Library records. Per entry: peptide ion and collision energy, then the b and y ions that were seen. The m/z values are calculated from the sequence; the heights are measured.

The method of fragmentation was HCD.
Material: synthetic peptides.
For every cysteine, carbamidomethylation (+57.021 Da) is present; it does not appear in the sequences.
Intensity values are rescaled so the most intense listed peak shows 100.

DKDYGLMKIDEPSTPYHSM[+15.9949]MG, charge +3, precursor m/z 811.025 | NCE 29
207.080 32 y2
244.129 93 b2
354.115 13 y3
359.156 100 b3
522.219 35 b4
532.776 14 b9^2+
562.231 68 y10^2+
578.206 31 y5
590.289 22 b10^2+
654.811 25 b11^2+
692.325 42 b6
703.337 11 b12^2+
746.853 12 b13^2+
797.377 14 b14^2+
823.365 41 b7
838.322 97 y7
926.918 11 y16^2+
939.370 14 y8
951.460 21 b8
955.428 24 y17^2+
1026.402 17 y9
1036.960 30 y18^2+
1094.473 28 y19^2+
1123.455 48 y10
1179.571 10 b10
1308.614 19 b11
1367.524 14 y12

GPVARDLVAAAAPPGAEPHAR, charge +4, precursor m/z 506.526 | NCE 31
155.081 3 b2
175.119 3 y1
240.638 3 y4^2+
298.661 1 b6^2+
311.163 13 y9^3+
334.842 1 y10^3+
355.203 3 b7^2+
369.188 1 y7^2+
383.215 1 y3
404.737 2 b8^2+
417.714 29 y8^2+
440.256 6 b9^2+
466.241 100 y9^2+
475.775 7 b10^2+
480.268 11 y4
501.759 4 y10^2+
511.293 2 b11^2+
596.315 3 b6
608.315 1 y13^2+
609.310 2 y5
680.347 2 y6
709.399 10 b7
737.369 9 y7
808.468 11 b8
834.422 28 y8
879.505 9 b9
931.474 8 y9
950.542 6 b10
1002.512 1 y10
1021.579 3 b11
1092.616 3 b12

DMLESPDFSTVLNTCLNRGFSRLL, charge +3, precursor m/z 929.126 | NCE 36
132.102 1 y1
245.186 2 y2
247.075 100 b2
360.159 39 b3
401.287 1 y3
481.780 1 y8^2+
488.319 1 y4
489.201 12 b4
576.233 4 b5
618.338 1 y10^2+
635.388 1 y5
668.861 3 y11^2+
692.409 4 y6
725.883 8 y12^2+
782.425 14 y13^2+
831.959 8 y14^2+
882.483 13 y15^2+
925.999 23 y16^2+
999.533 41 y17^2+
1057.047 13 y18^2+
1105.573 80 y19^2+
1149.089 50 y20^2+
1213.610 28 y21^2+
1270.152 6 y22^2+

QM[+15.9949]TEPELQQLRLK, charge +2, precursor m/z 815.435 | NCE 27
276.101 16 b2
416.298 9 y3
506.192 19 b4
529.382 10 y4
562.843 29 y9^2+
657.441 8 y5
742.382 19 b12^2+
751.406 8 y12^2+
785.499 9 y6
898.583 11 y7
1124.679 100 y9
1253.721 11 y10
1354.769 23 y11